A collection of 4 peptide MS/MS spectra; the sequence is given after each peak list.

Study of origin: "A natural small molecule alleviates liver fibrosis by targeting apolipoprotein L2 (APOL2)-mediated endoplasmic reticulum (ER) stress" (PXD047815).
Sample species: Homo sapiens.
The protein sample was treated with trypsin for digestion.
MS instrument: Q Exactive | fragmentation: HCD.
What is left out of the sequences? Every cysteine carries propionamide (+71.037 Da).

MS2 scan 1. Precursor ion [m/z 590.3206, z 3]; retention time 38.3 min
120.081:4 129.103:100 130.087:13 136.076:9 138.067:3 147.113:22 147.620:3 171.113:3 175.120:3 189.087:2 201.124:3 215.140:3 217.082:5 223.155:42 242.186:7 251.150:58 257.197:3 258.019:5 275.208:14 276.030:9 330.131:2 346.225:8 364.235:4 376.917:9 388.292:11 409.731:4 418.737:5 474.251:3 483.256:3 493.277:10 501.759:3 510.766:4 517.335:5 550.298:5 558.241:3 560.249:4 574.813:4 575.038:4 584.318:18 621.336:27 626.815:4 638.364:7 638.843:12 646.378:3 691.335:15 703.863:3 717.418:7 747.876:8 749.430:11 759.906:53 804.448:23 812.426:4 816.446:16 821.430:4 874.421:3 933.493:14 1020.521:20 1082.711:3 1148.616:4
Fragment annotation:
m/z 129.103: y1-H2O
m/z 130.087: y1-NH3
m/z 147.113: y1
m/z 189.087: int SE-CO
m/z 217.082: int SE
m/z 223.155: a2
m/z 242.186: int LK
m/z 251.150: b2
m/z 257.197: y2-H2O
m/z 275.208: y2
m/z 330.131: int AEE
m/z 346.225: b3-H2O
m/z 364.235: b3
m/z 388.292: y3
m/z 409.731: b8-H2O++
m/z 418.737: b8++
m/z 474.251: b9-H2O++
m/z 483.256: b9++
m/z 493.277: b4
m/z 501.759: y9-H2O++
m/z 510.766: y9++
m/z 517.335: y4
m/z 550.298: b5
m/z 574.813: y10++
m/z 584.318: parent-H2O+++
m/z 621.336: b6
m/z 626.815: b12++
m/z 638.843: y12++
m/z 646.378: y5
m/z 691.335: b13++
m/z 717.418: y6
m/z 747.876: b14++
m/z 749.430: b7
m/z 759.906: y14++
m/z 804.448: y7
m/z 816.446: y15++
m/z 933.493: y8
m/z 1020.521: y9
m/z 1148.616: y10
Rank 1: HLLEGAKSESAEELKK, 99%
Monoisotopic mass: 1767.9367 Da
Explained intensity: 87%

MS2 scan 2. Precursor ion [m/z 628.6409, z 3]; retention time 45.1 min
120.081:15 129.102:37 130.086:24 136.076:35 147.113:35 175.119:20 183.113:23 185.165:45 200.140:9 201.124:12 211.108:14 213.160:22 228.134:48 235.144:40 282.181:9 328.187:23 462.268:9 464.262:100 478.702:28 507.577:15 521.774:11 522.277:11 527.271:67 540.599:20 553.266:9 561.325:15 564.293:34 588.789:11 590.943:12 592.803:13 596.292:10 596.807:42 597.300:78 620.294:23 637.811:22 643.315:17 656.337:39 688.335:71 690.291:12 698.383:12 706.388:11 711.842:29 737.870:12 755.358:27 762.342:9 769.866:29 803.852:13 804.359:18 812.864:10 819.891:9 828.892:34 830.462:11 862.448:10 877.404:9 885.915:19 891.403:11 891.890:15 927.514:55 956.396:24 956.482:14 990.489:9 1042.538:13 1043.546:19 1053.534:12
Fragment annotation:
m/z 120.081: F immonium
m/z 129.102: y1-H2O
m/z 130.086: y1-NH3
m/z 136.076: Y immonium
m/z 147.113: y1
m/z 200.140: a2
m/z 211.108: b2-NH3
m/z 228.134: b2
m/z 561.325: y5
m/z 590.943: y15+++
m/z 643.315: y11++
m/z 698.383: y6
m/z 711.842: y12++
m/z 755.358: y13++
m/z 762.342: b13++
m/z 803.852: b14-H2O++
m/z 804.359: b14-H2O++ 13C
m/z 812.864: b14++
m/z 819.891: y14-H2O++
m/z 828.892: y14++
m/z 877.404: b8-NH3
m/z 885.915: y15++
m/z 990.489: y8
Rank 1: LNFSHGTHEYHAETIK, 99%
Monoisotopic mass: 1882.8962 Da
Explained intensity: 30%

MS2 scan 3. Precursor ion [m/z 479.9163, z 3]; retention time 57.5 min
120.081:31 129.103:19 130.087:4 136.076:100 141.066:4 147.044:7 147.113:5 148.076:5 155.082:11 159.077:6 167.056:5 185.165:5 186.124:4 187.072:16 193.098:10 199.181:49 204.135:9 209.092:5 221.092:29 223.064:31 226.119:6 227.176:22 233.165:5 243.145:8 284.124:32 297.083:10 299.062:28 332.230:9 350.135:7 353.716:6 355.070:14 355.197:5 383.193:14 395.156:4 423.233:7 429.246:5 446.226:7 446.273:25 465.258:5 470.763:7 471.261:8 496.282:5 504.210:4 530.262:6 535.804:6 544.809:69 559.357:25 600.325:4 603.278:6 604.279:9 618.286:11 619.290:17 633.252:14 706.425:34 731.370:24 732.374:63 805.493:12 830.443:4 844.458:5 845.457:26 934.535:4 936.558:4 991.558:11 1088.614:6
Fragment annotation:
m/z 120.081: F immonium
m/z 129.103: y1-H2O
m/z 130.087: y1-NH3
m/z 136.076: Y immonium
m/z 147.113: y1
m/z 155.082: int PG
m/z 159.077: int GE-CO
m/z 186.124: y2-H2O
m/z 187.072: int GE
m/z 193.098: a2
m/z 204.135: y2
m/z 221.092: b2
m/z 243.145: int NK
m/z 284.124: int GEP
m/z 332.230: y3
m/z 350.135: b3
m/z 353.716: y6++
m/z 383.193: int PGEV
m/z 429.246: y4-NH3
m/z 446.273: y4
m/z 496.282: y9++
m/z 504.210: b5
m/z 530.262: int PGEVF
m/z 535.804: y10-H2O++
m/z 544.809: y10++
m/z 559.357: y5
m/z 600.325: y11-H2O++
m/z 633.252: b6
m/z 706.425: y6
m/z 805.493: y7
m/z 934.535: y8
m/z 991.558: y9
m/z 1088.614: y10
Rank 1: YGEPGEVFINKGK, 99%
Monoisotopic mass: 1436.7300 Da
Explained intensity: 57%

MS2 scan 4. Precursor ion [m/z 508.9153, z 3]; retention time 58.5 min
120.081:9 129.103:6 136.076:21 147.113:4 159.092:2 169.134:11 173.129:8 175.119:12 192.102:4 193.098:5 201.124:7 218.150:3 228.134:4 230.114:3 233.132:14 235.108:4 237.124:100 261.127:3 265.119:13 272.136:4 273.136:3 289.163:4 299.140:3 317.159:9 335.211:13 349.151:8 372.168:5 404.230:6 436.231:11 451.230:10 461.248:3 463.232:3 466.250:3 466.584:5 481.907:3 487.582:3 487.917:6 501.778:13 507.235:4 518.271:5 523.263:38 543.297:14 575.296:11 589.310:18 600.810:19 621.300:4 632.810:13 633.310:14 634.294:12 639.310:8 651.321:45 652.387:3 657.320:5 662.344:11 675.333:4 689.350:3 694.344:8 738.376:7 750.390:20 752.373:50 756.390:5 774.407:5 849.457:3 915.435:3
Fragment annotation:
m/z 120.081: F immonium
m/z 175.119: y1
m/z 233.132: a2
m/z 261.127: b2
m/z 335.211: y5++
m/z 487.582: parent-CH4SO+++
m/z 487.917: parent-CH4SO+++ 13C
m/z 501.778: y8++
m/z 543.297: y9-CH4SO++
m/z 575.296: y9++
m/z 600.810: y10-CH4SO++
m/z 632.810: y10++
m/z 633.310: y10++ 13C
m/z 652.387: y5-NH3
m/z 689.350: y11++
Rank 1: M[Oxidation]LDM[Oxidation]GFEPQIRR, 90%
Monoisotopic mass: 1523.7225 Da
Explained intensity: 22%